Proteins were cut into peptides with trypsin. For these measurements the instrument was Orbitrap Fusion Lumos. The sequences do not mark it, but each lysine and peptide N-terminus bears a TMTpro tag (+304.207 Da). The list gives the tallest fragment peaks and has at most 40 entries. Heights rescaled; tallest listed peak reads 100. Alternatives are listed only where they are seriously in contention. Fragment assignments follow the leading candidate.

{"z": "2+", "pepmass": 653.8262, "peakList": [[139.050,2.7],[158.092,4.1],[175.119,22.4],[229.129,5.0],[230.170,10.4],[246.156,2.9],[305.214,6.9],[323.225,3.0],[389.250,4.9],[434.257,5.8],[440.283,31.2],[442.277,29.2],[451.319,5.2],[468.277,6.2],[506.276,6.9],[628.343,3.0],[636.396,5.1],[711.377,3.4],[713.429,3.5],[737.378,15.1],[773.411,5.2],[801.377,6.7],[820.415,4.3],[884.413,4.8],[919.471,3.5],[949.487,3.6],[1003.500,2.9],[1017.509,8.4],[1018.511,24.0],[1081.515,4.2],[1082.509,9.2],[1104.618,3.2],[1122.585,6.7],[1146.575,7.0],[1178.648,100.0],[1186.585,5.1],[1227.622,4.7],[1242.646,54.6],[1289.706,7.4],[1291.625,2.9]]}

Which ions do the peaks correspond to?
a1 440.283 | y4-CH4SO 442.277 | y1 175.119 | b4-CH4SO 737.378 | y4 506.276 | tag ion 305.214 | b4 801.377 | b1 468.277 | y2-NH3 229.129 | b5-CH4SO 884.413 | y1-NH3 158.092 | y6-CH4SO 628.343 | y2 246.156

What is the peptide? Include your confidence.
YM(+15.99)ADM(+15.99)IAR, probability 0.99

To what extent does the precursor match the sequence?
Error -0.3 ppm vs. calculated m/z 653.8264.

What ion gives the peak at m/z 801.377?
m/z 801.377: b4, the first 4 residues (YMAD), charge 1+.

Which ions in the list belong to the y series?
y1, y2 and y4.

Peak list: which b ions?
b1 and b4.